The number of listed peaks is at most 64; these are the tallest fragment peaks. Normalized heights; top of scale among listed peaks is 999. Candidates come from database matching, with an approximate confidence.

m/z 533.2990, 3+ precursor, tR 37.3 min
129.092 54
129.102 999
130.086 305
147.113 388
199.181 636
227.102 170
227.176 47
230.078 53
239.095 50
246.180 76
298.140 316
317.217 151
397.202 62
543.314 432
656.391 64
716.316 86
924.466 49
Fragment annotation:
147.11 → y1 +K
246.18 → y2 +V
317.22 → y3 +A
543.31 → y5 +PE
656.39 → y6 +L
227.18 → b2 +LI
129.10 → y1-H2O
130.09 → y1-NH3
924.47 → b8-H2O
199.18 → a2
227.10 → int(PE)
230.08 → int(DN)
298.14 → int(PEA)
Ranking:
- LIKDNDDKLPEAVK 90%
Modifications: none
Formula: C70H120N18O24
Error: +1.8 ppm
Explained intensity: 94%
Cleavages seen: 6 of 13
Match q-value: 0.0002
Residues whose order the peaks leave open: K3-K8, P10-E11

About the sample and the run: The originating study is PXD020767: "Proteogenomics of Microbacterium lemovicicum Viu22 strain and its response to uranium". Sample species: Microbacterium sp. LEw-1055. Sample details: strain: Viu22. The proteins were cleaved with trypsin. Acquisition was done on Q Exactive HF.